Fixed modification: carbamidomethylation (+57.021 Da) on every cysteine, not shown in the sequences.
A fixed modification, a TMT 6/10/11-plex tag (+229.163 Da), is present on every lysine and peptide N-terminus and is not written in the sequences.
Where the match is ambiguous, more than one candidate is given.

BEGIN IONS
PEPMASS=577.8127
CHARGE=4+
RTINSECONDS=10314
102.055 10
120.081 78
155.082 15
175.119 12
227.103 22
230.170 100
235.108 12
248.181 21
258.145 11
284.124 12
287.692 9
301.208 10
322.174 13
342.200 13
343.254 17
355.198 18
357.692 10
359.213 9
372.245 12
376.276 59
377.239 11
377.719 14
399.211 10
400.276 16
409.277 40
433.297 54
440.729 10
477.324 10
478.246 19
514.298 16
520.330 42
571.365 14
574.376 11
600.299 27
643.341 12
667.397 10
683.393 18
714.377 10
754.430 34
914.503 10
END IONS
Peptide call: FHEATTGPEILTDFSGK (0.99)
Modified residues: only the fixed ones
Monoisotopic mass: 2307.2153 Da
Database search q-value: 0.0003
Residues whose order the peaks leave open: T5-E9, I10-D13
Peaks accounted for: 230.17 is tag ion, 120.08 is immonium F, 376.28 is y(1)+, 433.30 is y(2)+, 520.33 is y(3)+, 600.30 is b(9)++, 227.10 is int. PE, 478.25 is b(7)-H2O++, 514.30 is b(2)+, 155.08 is int. GP, 322.17 is b(3)++, 235.11 is int. FS, 284.12 is int. GPE, 643.34 is b(3)+, 377.24 is b(1)+, 667.40 is y(4)+, 102.06 is immonium E, 399.21 is b(5)-H2O++, 357.69 is b(4)++, 714.38 is b(4)+

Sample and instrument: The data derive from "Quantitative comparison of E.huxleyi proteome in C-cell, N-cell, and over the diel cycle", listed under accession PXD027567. The material is from Emiliania huxleyi. Enzymatic digestion was performed using trypsin. Fragment spectra were generated by HCD and measured on Q Exactive HF.